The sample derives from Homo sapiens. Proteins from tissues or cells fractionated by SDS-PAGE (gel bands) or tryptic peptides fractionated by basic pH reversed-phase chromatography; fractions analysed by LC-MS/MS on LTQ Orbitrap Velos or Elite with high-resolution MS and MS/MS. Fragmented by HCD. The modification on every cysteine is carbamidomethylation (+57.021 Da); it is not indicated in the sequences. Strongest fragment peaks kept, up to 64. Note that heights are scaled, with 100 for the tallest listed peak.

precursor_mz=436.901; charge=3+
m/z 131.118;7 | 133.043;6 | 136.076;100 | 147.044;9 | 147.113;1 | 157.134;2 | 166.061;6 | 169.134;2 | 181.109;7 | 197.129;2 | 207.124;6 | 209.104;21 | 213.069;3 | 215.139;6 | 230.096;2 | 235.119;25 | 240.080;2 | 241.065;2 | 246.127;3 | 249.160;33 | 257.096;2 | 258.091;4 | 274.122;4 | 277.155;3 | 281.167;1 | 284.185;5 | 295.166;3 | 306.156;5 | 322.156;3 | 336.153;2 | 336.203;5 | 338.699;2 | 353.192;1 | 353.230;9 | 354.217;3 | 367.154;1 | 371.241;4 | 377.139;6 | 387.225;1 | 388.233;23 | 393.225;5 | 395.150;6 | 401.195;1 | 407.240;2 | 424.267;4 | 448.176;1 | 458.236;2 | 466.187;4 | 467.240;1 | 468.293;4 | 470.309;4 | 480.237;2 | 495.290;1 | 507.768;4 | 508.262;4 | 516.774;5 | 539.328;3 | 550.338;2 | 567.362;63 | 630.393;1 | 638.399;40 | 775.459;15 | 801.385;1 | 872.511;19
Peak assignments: y2 at 215.14, y3 at 371.24, y4 at 470.31, y5 at 567.36, y5 2+ at 284.19, y6 at 638.40, y7 at 775.46, y7 2+ at 388.23, y8 at 872.51, y9 2+ at 516.77, b2 at 277.16, b5 2+ at 336.15, y2-H2O at 197.13, y3-H2O at 353.23, y3-NH3 at 354.22, y5-NH3 at 550.34, y9-NH3 2+ at 508.26, a2 at 249.16, int. HA-CO at 181.11, int. PH-CO at 207.12, int. HA at 209.10, int. CP-CO at 230.10, int. PH at 235.12, int. IC-CO at 246.13, int. CP at 258.09, int. IC at 274.12, int. PHA at 306.16, int. CPH at 395.15, int. APVR at 424.27, int. CPHA at 466.19, Imm-C(cam) at 133.04, Imm-Y at 136.08
Sequence: YICPHAPVRPV
How sure: 0.99
Mods: only the fixed ones
Bonds covered: 8 of 10
Taxon: Homo sapiens
Precursor neutral mass: 1307.681 Da
Stretches of unproven order: Y1-I2, P10-V11